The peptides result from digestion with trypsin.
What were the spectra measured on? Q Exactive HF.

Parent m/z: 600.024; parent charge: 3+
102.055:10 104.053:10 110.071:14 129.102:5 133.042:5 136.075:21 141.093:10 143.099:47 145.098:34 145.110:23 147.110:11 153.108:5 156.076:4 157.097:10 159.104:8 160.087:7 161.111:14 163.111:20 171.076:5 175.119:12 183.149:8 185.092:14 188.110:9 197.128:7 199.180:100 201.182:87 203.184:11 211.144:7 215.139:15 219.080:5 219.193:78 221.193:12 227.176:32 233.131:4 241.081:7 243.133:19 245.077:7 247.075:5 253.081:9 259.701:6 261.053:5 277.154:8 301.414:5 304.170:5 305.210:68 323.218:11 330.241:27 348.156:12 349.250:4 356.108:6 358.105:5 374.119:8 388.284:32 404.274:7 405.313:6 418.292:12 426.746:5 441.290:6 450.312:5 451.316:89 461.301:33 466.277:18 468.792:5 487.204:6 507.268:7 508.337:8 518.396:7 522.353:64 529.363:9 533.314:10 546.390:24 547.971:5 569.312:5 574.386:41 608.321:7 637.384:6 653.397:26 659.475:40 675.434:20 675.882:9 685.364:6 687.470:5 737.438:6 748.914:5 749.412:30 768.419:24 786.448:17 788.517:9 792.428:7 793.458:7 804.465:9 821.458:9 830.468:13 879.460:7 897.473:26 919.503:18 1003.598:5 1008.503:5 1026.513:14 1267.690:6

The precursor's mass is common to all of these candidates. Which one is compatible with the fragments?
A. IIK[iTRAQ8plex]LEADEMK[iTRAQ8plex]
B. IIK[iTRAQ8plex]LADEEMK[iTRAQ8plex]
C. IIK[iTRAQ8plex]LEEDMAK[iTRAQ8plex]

Candidate C.

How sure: 99%
Matched peaks: immonium E (102.055), immonium M (104.053), a2 (199.180), b2 (227.176), tag ion (305.210), b3(2+) (330.241), internal-EED-H2O (356.108), internal-EED (374.119), y1 (451.316), internal-LEED (487.204), y2 (522.353), y3 (653.397), b3 (659.475), internal-K[iTRAQ8plex]LE (675.434), y4 (768.419), y8(2+) (786.448), internal-IK[iTRAQ8plex]LE (788.517), y5-H2O (879.460), y5 (897.473), y6-H2O (1008.503), y6 (1026.513)